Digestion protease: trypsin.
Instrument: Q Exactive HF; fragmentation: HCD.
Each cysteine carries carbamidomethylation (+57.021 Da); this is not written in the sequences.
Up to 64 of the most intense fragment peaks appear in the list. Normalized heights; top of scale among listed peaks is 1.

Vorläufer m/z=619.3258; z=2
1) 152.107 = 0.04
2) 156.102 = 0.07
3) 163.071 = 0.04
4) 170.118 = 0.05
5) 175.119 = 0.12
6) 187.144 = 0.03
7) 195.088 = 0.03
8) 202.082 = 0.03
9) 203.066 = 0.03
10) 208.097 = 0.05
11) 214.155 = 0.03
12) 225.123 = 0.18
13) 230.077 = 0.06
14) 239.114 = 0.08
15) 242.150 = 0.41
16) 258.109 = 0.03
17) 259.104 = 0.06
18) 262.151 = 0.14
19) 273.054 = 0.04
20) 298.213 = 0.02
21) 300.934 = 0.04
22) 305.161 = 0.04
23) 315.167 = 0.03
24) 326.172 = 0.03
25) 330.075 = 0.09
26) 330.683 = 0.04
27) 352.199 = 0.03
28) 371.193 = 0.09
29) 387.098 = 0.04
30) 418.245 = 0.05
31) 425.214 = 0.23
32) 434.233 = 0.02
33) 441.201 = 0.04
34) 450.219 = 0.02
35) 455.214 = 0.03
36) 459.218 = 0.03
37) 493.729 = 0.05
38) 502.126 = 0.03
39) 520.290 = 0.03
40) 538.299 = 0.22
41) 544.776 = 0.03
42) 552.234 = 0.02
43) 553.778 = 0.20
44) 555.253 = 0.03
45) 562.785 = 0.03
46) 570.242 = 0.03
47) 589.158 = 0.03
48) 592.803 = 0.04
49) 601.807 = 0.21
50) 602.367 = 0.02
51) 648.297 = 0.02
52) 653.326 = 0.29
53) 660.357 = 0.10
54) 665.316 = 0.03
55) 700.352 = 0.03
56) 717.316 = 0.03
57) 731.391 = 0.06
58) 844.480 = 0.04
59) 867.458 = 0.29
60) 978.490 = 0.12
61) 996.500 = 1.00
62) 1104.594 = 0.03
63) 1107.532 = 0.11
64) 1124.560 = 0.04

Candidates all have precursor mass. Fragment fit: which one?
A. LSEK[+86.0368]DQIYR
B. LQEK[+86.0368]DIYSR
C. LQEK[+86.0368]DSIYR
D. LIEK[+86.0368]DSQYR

B (LQEK[+86.0368]DIYSR).

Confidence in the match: 0.90
Annotated peaks:
175.119  y1
262.151  y2
425.214  y3
538.299  y4
653.326  y5
867.458  y6
434.233  y6^2
996.500  y7
1124.560  y8
562.785  y8^2
242.150  b2
371.193  b3
700.352  b5
520.290  y4-H2O
978.490  y7-H2O
1107.532  y8-NH3
553.778  y8-H2O^2
225.123  b2-NH3
214.155  a2
258.109  internal QE